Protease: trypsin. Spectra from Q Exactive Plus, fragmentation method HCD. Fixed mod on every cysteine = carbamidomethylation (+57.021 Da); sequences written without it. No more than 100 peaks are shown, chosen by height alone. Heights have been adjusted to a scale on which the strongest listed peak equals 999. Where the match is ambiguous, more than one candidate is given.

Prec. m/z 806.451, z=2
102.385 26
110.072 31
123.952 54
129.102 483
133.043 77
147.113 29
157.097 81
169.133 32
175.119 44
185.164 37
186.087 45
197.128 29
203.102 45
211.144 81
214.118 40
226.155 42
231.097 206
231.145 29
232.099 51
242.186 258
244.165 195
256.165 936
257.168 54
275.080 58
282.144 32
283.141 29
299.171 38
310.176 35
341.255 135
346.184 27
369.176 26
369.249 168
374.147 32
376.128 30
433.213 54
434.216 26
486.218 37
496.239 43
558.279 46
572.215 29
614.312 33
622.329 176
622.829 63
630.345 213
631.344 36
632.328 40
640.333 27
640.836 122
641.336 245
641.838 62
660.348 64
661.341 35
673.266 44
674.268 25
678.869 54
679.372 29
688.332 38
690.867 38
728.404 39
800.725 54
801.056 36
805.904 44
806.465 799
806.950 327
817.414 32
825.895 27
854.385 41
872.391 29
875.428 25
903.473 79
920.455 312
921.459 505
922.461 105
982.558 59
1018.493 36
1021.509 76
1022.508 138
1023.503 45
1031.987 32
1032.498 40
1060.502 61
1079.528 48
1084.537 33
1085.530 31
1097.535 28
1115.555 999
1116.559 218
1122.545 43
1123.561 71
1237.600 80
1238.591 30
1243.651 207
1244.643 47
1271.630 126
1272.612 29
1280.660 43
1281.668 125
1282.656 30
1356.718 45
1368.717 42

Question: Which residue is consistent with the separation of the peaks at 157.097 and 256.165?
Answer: For a gap of 99.068, the match is valine (V), with residue mass 99.068.

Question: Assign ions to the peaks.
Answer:
147.113  y1+ +K
244.165  y2+ +P
630.345  y6+
903.473  y9+ +SSV
1018.493  y10+ +D
1115.555  y11+ +P
558.279  y11++
1243.651  y12+ +K
622.329  y12++
678.869  y13++ +I
728.404  y14++ +V
157.097  b2+ +GV
256.165  b3+ +V
369.249  b4+ +I
982.558  b10+
226.155  y2-H2O+
1097.535  y11-H2O+
129.102  a2+
341.255  a4+
169.133  internal-VP-CO
197.128  internal-VP
242.186  internal-IK
486.218  internal-PDSSV
257.168  b3+ 13C
622.829  y12++ 13C
631.344  y6+ 13C
679.372  y13++ 13C
1116.559  y11+ 13C

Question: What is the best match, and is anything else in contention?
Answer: GVVIKPDSSVPTSTPK [very high]

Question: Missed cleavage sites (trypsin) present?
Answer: None present.

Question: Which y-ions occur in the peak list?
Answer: y1, y2, y6, y9, y10, y11, y12, y13 and y14.

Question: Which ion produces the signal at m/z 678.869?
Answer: The signal at m/z 678.869 corresponds to y13++, namely the last 13 residues (IKPDSSVPTSTPK), charge 2+.